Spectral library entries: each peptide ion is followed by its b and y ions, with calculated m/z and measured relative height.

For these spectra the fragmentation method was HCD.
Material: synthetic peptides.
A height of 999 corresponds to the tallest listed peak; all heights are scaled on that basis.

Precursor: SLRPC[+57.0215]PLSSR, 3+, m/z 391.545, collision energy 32
175.119	294	y1
179.116	18	b3^2
201.123	117	b2
227.642	13	b4^2
262.151	125	y2
280.164	86	y5^2
307.658	105	b5^2
349.183	999	y3
356.184	27	b6^2
357.224	228	b3
360.179	9	y6^2
408.705	14	y7^2
454.277	51	b4
462.267	309	y4
486.756	217	y8^2
543.298	78	y9^2
559.320	519	y5
614.308	630	b5
711.361	8	b6
719.350	26	y6
816.403	38	y7
824.445	9	b7

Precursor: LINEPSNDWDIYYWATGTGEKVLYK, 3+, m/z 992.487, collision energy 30
147.113	189	y1
227.175	761	b2
310.176	283	y2
341.218	914	b3
423.260	280	y3
469.271	54	y8^2
470.261	383	b4
497.782	37	y9^2
522.329	110	y4
548.306	131	y10^2
583.824	53	y11^2
650.424	146	y5
676.864	121	y12^2
758.396	104	y13^2
839.927	132	y14^2
883.416	43	b8
896.469	79	y15^2
937.535	118	y8
953.983	96	y16^2
994.557	413	y9
1047.023	166	y17^2
1095.604	505	y10
1104.536	124	y18^2
1161.557	101	y19^2
1166.642	633	y11
1184.522	116	b10
1205.073	99	y20^2
1253.600	999	y21^2
1297.606	78	b11
1318.121	58	y22^2
1352.721	526	y12
1375.143	113	y23^2
1515.784	349	y13
1678.848	268	y14
1791.932	46	y15

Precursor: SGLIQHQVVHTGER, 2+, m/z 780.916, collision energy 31
175.119	224	y1
258.145	999	b3
361.183	161	y3
371.229	234	b4
462.231	310	y4
499.287	49	b5
531.776	329	y9^2
595.805	128	y10^2
599.290	605	y5
636.346	215	b6
652.347	151	y11^2
698.358	469	y6
708.889	148	y12^2
764.405	291	b7
797.426	608	y7
863.473	172	b8
925.485	848	y8
962.542	123	b9
1062.544	979	y9
1190.603	536	y10

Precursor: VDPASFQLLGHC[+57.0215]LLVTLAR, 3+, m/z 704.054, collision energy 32
175.119	130	y1
215.103	265	b2
246.156	59	y2
312.155	51	b3
359.240	51	y3
383.193	33	b4
460.288	294	y4
541.811	90	y9^2
559.356	389	y5
570.321	161	y10^2
626.863	149	y11^2
672.440	320	y6
683.405	176	y12^2
747.435	110	y13^2
785.524	263	y7
820.969	335	y14^2
864.485	999	y15^2
900.003	620	y16^2
945.555	434	y8
948.530	733	y17^2
1006.043	149	y18^2
1082.614	188	y9
1139.635	497	y10
1252.719	167	y11
1365.803	78	y12

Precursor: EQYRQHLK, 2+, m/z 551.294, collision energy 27
147.113	410	y1
258.108	78	b2
260.197	470	y2
421.699	829	b6^2
478.241	999	b7^2
486.772	314	y7^2
842.390	925	b6
844.479	131	y6
955.474	511	b7

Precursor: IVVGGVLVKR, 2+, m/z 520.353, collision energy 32
175.119	261	y1
213.160	451	b2
303.214	33	y2
312.228	30	b3
336.232	17	y6^2
364.742	108	y7^2
369.250	9	b4
402.282	37	y3
414.277	418	y8^2
426.271	22	b5
463.811	106	y9^2
515.366	102	y4
525.340	10	b6
614.435	28	y5
671.456	111	y6
728.478	608	y7
827.546	999	y8
926.615	80	y9